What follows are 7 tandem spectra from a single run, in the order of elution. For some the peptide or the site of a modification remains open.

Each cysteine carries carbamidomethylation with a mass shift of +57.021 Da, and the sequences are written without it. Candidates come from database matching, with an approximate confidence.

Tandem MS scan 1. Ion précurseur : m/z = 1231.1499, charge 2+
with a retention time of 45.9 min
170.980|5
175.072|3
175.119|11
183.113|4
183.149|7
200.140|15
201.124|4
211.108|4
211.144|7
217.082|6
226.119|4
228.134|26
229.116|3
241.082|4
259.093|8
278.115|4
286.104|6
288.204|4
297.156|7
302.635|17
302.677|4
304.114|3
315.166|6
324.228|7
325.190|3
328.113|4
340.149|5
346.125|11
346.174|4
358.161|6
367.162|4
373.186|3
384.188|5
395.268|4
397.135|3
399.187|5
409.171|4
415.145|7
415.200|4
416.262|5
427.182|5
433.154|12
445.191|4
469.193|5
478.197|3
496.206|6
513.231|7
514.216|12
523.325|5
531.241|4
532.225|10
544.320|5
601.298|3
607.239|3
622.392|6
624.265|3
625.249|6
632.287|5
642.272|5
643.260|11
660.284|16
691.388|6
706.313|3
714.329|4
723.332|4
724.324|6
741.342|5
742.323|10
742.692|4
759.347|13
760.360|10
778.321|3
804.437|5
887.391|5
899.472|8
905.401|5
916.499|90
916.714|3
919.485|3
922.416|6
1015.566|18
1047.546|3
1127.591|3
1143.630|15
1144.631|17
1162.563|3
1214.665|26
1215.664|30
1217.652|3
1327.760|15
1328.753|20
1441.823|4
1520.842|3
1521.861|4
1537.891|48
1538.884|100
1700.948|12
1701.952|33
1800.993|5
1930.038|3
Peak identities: 175.072 (int SS) | 175.119 (y1) | 183.113 (int LS-H2O) | 183.149 (int PI-CO) | 200.140 (a2) | 201.124 (int LS) | 211.108 (b2-NH3) | 211.144 (int PI) | 217.082 (int SE) | 226.119 (int PQ) | 228.134 (b2) | 229.116 (int EV) | 241.082 (int EE-H2O) | 259.093 (int EE) | 286.104 (int SSE-H2O) | 288.204 (y2) | 297.156 (b3-H2O) | 304.114 (int SSE) | 315.166 (b3) | 324.228 (int PIL) | 325.190 (int QVP) | 328.113 (int SEE-H2O) | 340.149 (int EEV-H2O) | 346.125 (int SEE) | 358.161 (int EEV) | 373.186 (int PQF) | 384.188 (b4-H2O) | 395.268 (int PILA) | 416.262 (y3) | 433.154 (int SSEE) | 445.191 (int SEEV) | 513.231 (b5-H2O) | 514.216 (b5-NH3) | 523.325 (int PILAQ) | 531.241 (b5) | 544.320 (y4) | 622.392 (int PILAQV) | 632.287 (a6) | 642.272 (b6-H2O) | 643.260 (b6-NH3) | 660.284 (b6) | 691.388 (y5) | 741.342 (b7-H2O) | 742.323 (b7-NH3) | 759.347 (b7) | 899.472 (y7-NH3) | 916.499 (y7) | 922.416 (b8) | 1015.566 (y8) | 1143.630 (y9) | 1144.631 (y9 isotope) | 1214.665 (y10) | 1215.664 (y10 isotope) | 1327.760 (y11) | 1328.753 (y11 isotope) | 1537.891 (y13) | 1538.884 (y13 isotope) | 1700.948 (y14) | 1701.952 (y14 isotope)
Suggested sequence: NLSSEEVYPILAQVPQFQQLR via the M+2 peak
Posterior probability: 95%

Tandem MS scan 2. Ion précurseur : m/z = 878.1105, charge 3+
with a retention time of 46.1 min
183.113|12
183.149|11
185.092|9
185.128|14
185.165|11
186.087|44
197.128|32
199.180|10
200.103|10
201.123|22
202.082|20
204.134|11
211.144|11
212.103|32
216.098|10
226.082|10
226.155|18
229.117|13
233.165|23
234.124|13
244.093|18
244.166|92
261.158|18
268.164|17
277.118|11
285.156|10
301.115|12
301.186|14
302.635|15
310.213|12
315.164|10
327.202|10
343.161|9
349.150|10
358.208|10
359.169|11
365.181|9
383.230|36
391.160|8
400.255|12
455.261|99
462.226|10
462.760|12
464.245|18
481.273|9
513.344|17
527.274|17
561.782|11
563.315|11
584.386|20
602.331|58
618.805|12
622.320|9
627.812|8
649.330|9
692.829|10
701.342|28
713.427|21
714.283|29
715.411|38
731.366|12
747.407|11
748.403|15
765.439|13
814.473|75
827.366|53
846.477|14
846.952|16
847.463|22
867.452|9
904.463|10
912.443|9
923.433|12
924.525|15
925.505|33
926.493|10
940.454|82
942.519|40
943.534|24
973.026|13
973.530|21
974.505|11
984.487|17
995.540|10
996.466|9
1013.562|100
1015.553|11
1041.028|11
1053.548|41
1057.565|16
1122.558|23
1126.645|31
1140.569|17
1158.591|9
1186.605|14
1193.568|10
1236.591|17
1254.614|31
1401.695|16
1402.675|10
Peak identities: 186.087 (b2) | 226.155 (y2-H2O) | 244.166 (y2) | 268.164 (int GPL) | 285.156 (b3) | 310.213 (int PLV) | 343.161 (int NEV) | 358.208 (y3) | 359.169 (int FPN) | 391.160 (int FEN) | 455.261 (y4) | 602.331 (y5) | 649.330 (b7-NH3) | 715.411 (y6) | 747.407 (b8-H2O) | 748.403 (b8-NH3) | 814.473 (y7) | 846.477 (b9-H2O) | 847.463 (b9-NH3) | 925.505 (y8-H2O) | 926.493 (y8-NH3) | 943.534 (y8) | 1057.565 (y9) | 1186.605 (y10)
Suggested sequence: GQVNGPLVVSSMEFENEVLFPNPK via the M+1 peak
Posterior probability: 95%

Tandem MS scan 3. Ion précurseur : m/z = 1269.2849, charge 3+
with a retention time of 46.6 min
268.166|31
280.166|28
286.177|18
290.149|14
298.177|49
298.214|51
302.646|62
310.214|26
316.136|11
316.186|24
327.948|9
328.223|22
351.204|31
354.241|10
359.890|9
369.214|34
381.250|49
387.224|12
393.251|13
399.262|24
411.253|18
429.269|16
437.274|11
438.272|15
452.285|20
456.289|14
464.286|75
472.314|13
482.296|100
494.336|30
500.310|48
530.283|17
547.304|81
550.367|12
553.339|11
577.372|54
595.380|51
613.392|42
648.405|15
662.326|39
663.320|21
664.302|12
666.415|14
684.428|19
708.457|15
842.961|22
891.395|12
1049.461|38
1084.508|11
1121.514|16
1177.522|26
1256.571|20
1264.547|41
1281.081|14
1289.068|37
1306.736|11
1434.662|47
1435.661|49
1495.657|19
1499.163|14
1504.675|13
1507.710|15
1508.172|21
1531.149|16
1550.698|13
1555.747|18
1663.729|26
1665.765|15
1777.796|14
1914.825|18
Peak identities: 290.149 (int AFA) | 298.177 (int LTT-H2O) | 298.214 (b3) | 310.214 (int LLT-H2O) | 316.186 (int LTT) | 328.223 (int LLT) | 381.250 (b4-H2O) | 399.262 (b4) | 429.269 (int LLTT) | 472.314 (a5) | 482.296 (b5-H2O) | 500.310 (b5) | 530.283 (y4-NH3) | 547.304 (y4) | 595.380 (b6-H2O) | 613.392 (b6) | 662.326 (y5) | 708.457 (b7-H2O) | 891.395 (y7) | 1049.461 (y9) | 1177.522 (y11) | 1264.547 (y12) | 1289.068 (y24^2) | 1306.736 (b13-H2O) | 1434.662 (y14) | 1435.661 (y14 isotope) | 1495.657 (y28-NH3^2) | 1531.149 (y29-NH3^2) | 1777.796 (y17) | 1914.825 (y18)
Suggested sequence: ALLTTLLANTNTPM[+15.9949]AFAEHLN[+0.9840]DGLSGAGTNDDQLMR via the M+2 peak
Posterior probability: 75%
Other candidates: ALLTTLLANTNTPM[+15.9949]AFAEHLNDGLSGAGTNDDQLMR via the M+3 peak, 10%; something else, 15%

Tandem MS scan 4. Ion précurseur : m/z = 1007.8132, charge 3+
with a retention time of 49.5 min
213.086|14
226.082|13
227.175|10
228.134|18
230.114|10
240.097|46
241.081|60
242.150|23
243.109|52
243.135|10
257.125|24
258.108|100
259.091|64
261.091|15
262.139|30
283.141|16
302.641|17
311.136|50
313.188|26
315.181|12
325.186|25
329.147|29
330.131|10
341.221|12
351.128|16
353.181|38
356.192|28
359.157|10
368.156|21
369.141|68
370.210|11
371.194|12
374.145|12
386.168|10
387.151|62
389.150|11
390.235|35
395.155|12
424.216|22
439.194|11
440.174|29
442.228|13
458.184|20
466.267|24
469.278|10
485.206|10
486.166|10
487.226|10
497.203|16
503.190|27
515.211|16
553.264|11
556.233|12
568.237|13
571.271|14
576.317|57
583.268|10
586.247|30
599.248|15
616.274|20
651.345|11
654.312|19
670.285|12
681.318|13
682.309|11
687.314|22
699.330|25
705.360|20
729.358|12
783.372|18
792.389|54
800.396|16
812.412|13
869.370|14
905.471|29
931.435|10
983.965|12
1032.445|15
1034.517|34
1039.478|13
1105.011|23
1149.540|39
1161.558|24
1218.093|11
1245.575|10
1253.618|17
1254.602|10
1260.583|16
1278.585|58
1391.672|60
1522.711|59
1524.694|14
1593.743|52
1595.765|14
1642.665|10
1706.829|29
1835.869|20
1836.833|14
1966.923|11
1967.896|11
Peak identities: 227.175 (int LL) | 228.134 (int LN) | 230.114 (a3) | 240.097 (b3-H2O) | 241.081 (int EE-H2O) | 243.109 (int NQ) | 243.135 (int EL) | 258.108 (b3) | 259.091 (int EE) | 261.091 (int ME) | 262.139 (y2) | 311.136 (int EQA-H2O) | 313.188 (int QAL) | 315.181 (int WK) | 329.147 (int EQA) | 330.131 (int AEE) | 341.221 (int LLN) | 353.181 (y5^2) | 356.192 (int LNQ) | 359.157 (a4) | 369.141 (b4-H2O) | 387.151 (b4) | 389.150 (int QME) | 390.235 (y3) | 442.228 (int EQAL) | 469.278 (int LLNQ) | 497.203 (b5-H2O) | 503.190 (int NQME) | 515.211 (b5) | 568.237 (b6-H2O) | 576.317 (y4) | 586.247 (b6) | 681.318 (b7-H2O) | 682.309 (b7-NH3) | 699.330 (b7) | 705.360 (y5) | 792.389 (y6) | 812.412 (b8) | 905.471 (y7) | 983.965 (y16^2) | 1034.517 (y8) | 1039.478 (y17-NH3^2) | 1105.011 (y18^2) | 1149.540 (y9) | 1161.558 (y19^2) | 1218.093 (y20^2) | 1253.618 (y21^2) | 1260.583 (y10-H2O) | 1278.585 (y10) | 1391.672 (y11) | 1522.711 (y12) | 1593.743 (y13) | 1706.829 (y14) | 1835.869 (y15) | 1966.923 (y16)
Suggested sequence: GAEEQALLNQMELAMLEDELSEWKDK via the M+1 peak
Posterior probability: 99%

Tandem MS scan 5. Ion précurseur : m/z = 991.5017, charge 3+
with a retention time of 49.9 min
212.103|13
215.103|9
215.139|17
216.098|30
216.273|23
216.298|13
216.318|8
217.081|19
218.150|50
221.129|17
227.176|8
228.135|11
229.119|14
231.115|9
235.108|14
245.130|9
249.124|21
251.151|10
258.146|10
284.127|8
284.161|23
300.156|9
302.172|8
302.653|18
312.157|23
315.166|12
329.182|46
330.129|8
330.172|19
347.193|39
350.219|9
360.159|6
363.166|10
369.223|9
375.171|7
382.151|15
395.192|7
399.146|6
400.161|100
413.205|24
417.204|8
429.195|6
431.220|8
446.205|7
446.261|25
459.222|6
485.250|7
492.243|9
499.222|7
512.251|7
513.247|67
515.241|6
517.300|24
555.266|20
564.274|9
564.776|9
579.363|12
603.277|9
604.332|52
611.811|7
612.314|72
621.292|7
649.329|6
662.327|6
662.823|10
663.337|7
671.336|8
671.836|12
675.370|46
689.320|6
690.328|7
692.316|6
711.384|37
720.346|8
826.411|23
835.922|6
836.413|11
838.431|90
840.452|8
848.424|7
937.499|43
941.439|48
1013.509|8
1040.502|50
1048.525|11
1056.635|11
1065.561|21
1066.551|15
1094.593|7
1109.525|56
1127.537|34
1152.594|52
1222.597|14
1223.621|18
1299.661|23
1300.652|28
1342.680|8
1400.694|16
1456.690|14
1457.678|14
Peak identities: 215.103 (int VD) | 215.139 (int IT) | 216.098 (int SQ) | 217.081 (int TD) | 218.150 (y2) | 221.129 (int TF-CO) | 228.135 (int QV) | 229.119 (int DL) | 231.115 (int TF-H2O) | 235.108 (a2) | 249.124 (int TF) | 251.151 (int HI) | 258.146 (int SAV) | 284.161 (int SIT-H2O) | 300.156 (int AVE) | 302.172 (int SIT) | 315.166 (int SQV) | 329.182 (y3-H2O) | 330.129 (int VDD) | 347.193 (y3) | 350.219 (int HIV) | 363.166 (int FSQ) | 382.151 (b3-H2O) | 400.161 (b3) | 446.261 (y4) | 485.250 (a4) | 513.247 (b4) | 517.300 (y5) | 555.266 (b10-H2O^2) | 564.274 (b10^2) | 564.776 (b10^2 isotope) | 604.332 (y6) | 611.811 (b11-H2O^2) | 612.314 (b5) | 662.327 (b12-H2O^2) | 662.823 (b12-H2O^2 isotope) | 671.336 (b12^2) | 671.836 (b12^2 isotope) | 675.370 (y7) | 711.384 (b6) | 826.411 (b7) | 835.922 (b15^2) | 838.431 (y8) | 937.499 (y9) | 941.439 (b8) | 1040.502 (b9) | 1048.525 (y10-NH3) | 1065.561 (y10) | 1109.525 (b10-H2O) | 1127.537 (b10) | 1152.594 (y11) | 1299.661 (y12) | 1400.694 (y13) | 1456.690 (b13)
Suggested sequence: DFHIVVDDVSITDLTFSQVYASAVEAK via the M+3 peak
Posterior probability: 99%

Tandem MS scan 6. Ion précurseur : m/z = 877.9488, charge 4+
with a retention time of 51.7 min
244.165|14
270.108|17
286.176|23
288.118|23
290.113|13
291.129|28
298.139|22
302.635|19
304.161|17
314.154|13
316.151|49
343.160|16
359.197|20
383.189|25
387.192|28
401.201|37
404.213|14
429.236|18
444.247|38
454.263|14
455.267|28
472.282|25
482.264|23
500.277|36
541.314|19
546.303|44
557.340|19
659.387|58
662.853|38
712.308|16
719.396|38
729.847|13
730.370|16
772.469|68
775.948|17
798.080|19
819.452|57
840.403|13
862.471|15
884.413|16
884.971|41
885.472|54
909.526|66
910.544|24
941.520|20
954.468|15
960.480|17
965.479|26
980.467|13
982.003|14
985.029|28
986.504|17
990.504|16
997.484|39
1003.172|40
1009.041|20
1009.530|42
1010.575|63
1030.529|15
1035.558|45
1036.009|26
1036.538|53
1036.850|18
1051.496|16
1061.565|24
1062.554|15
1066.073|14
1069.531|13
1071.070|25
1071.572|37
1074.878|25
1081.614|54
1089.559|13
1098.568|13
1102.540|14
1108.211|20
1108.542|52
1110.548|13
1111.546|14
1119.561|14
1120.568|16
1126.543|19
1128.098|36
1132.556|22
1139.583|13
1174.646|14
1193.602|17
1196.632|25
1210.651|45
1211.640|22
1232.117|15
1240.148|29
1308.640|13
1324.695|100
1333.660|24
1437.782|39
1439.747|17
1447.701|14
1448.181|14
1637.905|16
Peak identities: 270.108 (int ATD-H2O) | 286.176 (b3) | 288.118 (int ATD) | 298.139 (int TDV-H2O) | 304.161 (y2) | 316.151 (int TDV) | 343.160 (int LND) | 383.189 (b4-H2O) | 401.201 (b4) | 429.236 (int TDVL) | 455.267 (y7^2) | 482.264 (b5-H2O) | 500.277 (b5) | 541.314 (y9^2) | 546.303 (y4) | 659.387 (y5) | 662.853 (y11^2) | 719.396 (y12^2) | 772.469 (y6) | 775.948 (y13^2) | 798.080 (y21^3) | 819.452 (y14^2) | 884.971 (y15^2) | 885.472 (y15^2 isotope) | 909.526 (y7) | 941.520 (y16^2) | 965.479 (y25^3) | 985.029 (y17^2) | 1003.172 (y26^3) | 1010.575 (y8) | 1035.558 (y18^2) | 1062.554 (y19-NH3^2) | 1071.070 (y19^2) | 1071.572 (y19^2 isotope) | 1081.614 (y9) | 1108.211 (y29^3) | 1108.542 (y29^3 isotope) | 1111.546 (b30^3) | 1119.561 (y20-NH3^2) | 1128.098 (y20^2) | 1196.632 (y21^2) | 1210.651 (y10) | 1240.148 (y22^2) | 1324.695 (y11) | 1437.782 (y12) | 1447.701 (y25^2) | 1637.905 (y14)
Suggested sequence: LATDVLNDWSHNATSLMSLINEATHLINKER via the M+2 peak
Posterior probability: 95%
Other candidates: LATDVLN[+0.9840]DWSHNATSLMSLINEATHLINKER via the M+1 peak, 5%

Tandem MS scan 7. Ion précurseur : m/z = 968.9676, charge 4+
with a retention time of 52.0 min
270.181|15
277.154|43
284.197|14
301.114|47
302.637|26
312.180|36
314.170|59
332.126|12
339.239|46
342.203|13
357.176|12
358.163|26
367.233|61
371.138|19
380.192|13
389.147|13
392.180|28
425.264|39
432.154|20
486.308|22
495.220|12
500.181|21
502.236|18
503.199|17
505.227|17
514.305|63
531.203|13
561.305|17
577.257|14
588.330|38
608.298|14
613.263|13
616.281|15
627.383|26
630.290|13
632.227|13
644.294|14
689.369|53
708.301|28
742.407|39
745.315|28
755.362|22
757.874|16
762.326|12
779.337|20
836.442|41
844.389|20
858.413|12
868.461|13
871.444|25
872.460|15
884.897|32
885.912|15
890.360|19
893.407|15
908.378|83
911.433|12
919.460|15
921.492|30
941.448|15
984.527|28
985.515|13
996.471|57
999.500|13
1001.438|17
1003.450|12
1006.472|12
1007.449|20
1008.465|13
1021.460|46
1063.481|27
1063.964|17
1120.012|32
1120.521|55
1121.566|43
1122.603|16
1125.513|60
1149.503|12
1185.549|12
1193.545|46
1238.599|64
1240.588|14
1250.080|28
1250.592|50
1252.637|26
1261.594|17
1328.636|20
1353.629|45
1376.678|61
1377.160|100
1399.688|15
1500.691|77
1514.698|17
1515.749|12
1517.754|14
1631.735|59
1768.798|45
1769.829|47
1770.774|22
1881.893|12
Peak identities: 270.181 (int GVL) | 277.154 (b2) | 301.114 (int DQG) | 312.180 (y2) | 314.170 (int AEL) | 332.126 (int MAE) | 342.203 (int ELV) | 357.176 (int IDQ) | 358.163 (int IDE) | 367.233 (int LVPG) | 380.192 (int EIH) | 389.147 (int GMAE) | 392.180 (b3) | 425.264 (y3) | 432.154 (int DQGM) | 495.220 (int DEIH) | 502.236 (b4-H2O) | 505.227 (int FIDE) | 514.305 (int PGVLF) | 531.203 (int HMFD) | 577.257 (b5) | 588.330 (y4) | 627.383 (int PGVLFI) | 689.369 (y5) | 708.301 (b6) | 762.326 (b7-NH3) | 779.337 (b7) | 836.442 (y6) | 884.897 (y13^2) | 890.360 (b8-H2O) | 908.378 (b8) | 941.448 (y14^2) | 996.471 (y7) | 1003.450 (b9-H2O) | 1021.460 (b9) | 1063.481 (y16^2) | 1120.012 (y17^2) | 1120.521 (b10) | 1125.513 (y8) | 1193.545 (y18^2) | 1238.599 (y9) | 1250.080 (y19^2) | 1250.592 (y19^2 isotope) | 1353.629 (y10) | 1376.678 (y22^2) | 1500.691 (y11) | 1631.735 (y12) | 1768.798 (y13) | 1881.893 (y14)
Suggested sequence: YIDQGMAELVPGVLFIDEIHMFDIECFTYLHR via the M+1 peak
Posterior probability: 99%

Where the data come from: The sample was sourced from Echinococcus multilocularis. Recorded for this sample: material: metacestode vesicle tissue; method: nanoLC C18, Q Exactive, data-dependent label-free. The protease here was trypsin. Fragmentation mode: HCD.